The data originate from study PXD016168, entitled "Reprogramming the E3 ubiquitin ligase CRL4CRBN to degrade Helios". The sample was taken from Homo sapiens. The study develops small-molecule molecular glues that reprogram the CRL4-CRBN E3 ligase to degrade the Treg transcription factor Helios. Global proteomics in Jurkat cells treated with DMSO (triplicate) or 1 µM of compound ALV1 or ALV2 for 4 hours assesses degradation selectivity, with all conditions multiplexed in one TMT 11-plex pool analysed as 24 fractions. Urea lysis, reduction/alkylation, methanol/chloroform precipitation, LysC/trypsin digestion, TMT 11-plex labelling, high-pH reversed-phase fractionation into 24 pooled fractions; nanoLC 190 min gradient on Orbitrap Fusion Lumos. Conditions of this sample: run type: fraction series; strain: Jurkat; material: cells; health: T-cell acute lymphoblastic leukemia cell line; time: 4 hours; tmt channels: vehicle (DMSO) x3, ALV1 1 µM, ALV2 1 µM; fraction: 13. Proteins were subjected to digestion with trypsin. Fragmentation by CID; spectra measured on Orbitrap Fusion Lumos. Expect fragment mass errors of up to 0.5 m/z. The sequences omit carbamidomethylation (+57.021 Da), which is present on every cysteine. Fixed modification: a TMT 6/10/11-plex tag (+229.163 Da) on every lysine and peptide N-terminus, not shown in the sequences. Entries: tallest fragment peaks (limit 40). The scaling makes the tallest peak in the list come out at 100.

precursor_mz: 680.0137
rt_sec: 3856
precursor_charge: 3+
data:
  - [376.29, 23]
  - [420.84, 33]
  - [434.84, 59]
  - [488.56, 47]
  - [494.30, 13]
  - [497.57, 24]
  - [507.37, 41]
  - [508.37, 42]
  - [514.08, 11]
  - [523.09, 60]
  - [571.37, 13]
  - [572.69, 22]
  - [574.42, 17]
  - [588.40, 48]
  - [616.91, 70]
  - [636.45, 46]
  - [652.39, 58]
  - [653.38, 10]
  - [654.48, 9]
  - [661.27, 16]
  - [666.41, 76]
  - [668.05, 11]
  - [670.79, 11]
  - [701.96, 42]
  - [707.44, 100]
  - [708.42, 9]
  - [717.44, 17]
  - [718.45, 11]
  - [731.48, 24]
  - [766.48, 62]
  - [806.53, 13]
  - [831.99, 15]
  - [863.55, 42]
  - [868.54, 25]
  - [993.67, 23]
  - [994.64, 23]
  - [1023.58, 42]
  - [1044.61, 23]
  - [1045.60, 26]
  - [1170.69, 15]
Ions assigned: y4 (707.44) | b11^2 (666.41) | b10^2 (616.91) | b13^2 (766.48) | b7^2 (434.84) | b9^2 (588.40) | y3 (636.45) | b12^2 (701.96) | y7 (1023.58) | y6 (863.55) | b8^2 (508.37) | y2 (507.37) | b7 (868.54) | b6 (731.48) | y1 (376.29) | y11-H2O^2 (717.44) | y8 (1170.69) | b14^2 (831.99) | y5 (806.53) | y4+i (708.42)
Likeliest peptide: SVNGSGHFCGVAEMK
Estimated confidence: 0.99
Other contenders: none
Chemical formula: C81[13C]8H142N22[15N]2O26S2
Calculated mass: 2037.0178 Da
Error: +0.7 ppm
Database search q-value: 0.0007
Specificity: one end was not made by the enzyme